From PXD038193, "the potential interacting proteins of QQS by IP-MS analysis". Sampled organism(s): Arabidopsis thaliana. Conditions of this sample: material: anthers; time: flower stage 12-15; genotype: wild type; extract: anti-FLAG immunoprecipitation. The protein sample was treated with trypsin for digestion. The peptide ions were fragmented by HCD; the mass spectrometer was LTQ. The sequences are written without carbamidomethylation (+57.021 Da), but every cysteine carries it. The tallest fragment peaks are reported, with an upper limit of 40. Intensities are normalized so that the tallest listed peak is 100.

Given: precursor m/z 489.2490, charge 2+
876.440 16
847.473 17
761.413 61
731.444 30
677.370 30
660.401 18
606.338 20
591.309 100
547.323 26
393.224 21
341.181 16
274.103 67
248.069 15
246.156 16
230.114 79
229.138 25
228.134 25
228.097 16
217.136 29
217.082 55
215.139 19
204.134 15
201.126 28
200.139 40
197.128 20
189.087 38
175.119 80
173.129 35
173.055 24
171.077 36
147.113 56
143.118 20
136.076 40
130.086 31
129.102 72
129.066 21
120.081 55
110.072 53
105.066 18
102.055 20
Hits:
- TDGLTSLDR (almost certain)
Mods: none; Formula: C39H68N12O17; Explained intensity: 30%; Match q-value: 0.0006; Cleavage: one end was not made by the enzyme; Order not shown by the fragments: T5-D8
What each peak is: 175.119 [y1], 591.309 [y5], 761.413 [y7], 876.440 [y8], 217.082 [b2], 274.103 [b3], 189.087 [a2]